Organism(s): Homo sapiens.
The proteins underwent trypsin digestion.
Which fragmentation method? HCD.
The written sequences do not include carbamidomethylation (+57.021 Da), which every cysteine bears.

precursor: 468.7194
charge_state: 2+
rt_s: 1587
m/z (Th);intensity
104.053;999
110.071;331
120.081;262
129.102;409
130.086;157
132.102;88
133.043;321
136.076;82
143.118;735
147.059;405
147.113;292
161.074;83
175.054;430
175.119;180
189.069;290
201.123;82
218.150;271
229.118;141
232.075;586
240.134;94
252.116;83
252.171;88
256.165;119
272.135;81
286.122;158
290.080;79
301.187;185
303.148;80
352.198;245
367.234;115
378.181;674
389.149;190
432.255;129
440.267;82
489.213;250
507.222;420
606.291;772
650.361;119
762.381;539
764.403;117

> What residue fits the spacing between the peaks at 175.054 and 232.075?
The step is 57.021; glycine (G) has residue mass 57.021 and matches it.

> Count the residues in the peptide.
A total of 8 residues.

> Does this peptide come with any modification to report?
Yes - carbamylation on the N-terminus.

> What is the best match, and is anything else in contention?
[+43.0058]-MGVVECAK
Estimated confidence: 0.99

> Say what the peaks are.
immonium M = 104.053, y5 = 606.291, y3 = 378.181, b2 = 232.075, y7 = 762.381, b1 = 175.054, y4 = 507.222, y1-H2O = 129.102, a1 = 147.059, immonium C(cam) = 133.043, y1 = 147.113, y2 = 218.150, y4-H2O = 489.213, int(VEC) = 389.149, y1-NH3 = 130.086, int(VE) = 229.118, int(GVV) = 256.165, y2-NH3 = 201.123, a3 = 303.148, int(EC) = 290.080

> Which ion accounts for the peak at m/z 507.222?
m/z 507.222: y4, the last 4 residues (ECAK), charge 1+.

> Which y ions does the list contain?
y1, y2, y3, y4, y5 and y7.